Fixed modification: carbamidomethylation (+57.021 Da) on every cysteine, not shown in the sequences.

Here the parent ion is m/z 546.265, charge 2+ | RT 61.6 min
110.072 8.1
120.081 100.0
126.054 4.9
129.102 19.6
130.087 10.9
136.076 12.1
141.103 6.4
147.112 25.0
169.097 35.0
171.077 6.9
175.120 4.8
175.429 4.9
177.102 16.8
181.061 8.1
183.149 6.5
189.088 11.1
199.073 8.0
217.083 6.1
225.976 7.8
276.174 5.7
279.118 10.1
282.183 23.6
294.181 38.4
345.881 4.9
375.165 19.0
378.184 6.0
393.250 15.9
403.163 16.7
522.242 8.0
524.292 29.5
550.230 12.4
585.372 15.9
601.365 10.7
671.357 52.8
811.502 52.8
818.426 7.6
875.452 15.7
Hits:
  ESGFFMVFK (99%)
Modified residues: none | Molecular formula: C53H74N10O13S | Explained intensity: 59% | Cleavages seen: 7 of 8 | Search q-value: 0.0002 | Protein: COX assembly mitochondrial protein (cmc1, A0A8D3CFX4) | Location: 45-53 | Taxon: Scophthalmus maximus
Assigned peaks:
m/z 120.08: imm. F
m/z 129.10: y1-H2O
m/z 130.09: y1-NH3
m/z 147.11: y1
m/z 189.09: a2
m/z 199.07: b2-H2O
m/z 217.08: b2
m/z 279.12: int. FM
m/z 294.18: y2
m/z 378.18: int. FMV
m/z 393.25: y3
m/z 403.16: b4-H2O
m/z 524.29: y4
m/z 550.23: b5-H2O
m/z 671.36: y5
m/z 818.43: y6
m/z 875.45: y7

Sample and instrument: Organism: Scophthalmus maximus. Liver homogenised in sucrose buffer, lipid droplets purified by ultracentrifugation and washing, proteins extracted; 4D label-free LC-MS/MS on Q Exactive HF. Conditions of this sample: material: liver lipid droplets; time: 48 hours post-injection; treatment: PBS injection (control). Proteins were proteolysed with trypsin. Fragmentation: HCD; instrument: Q Exactive HF.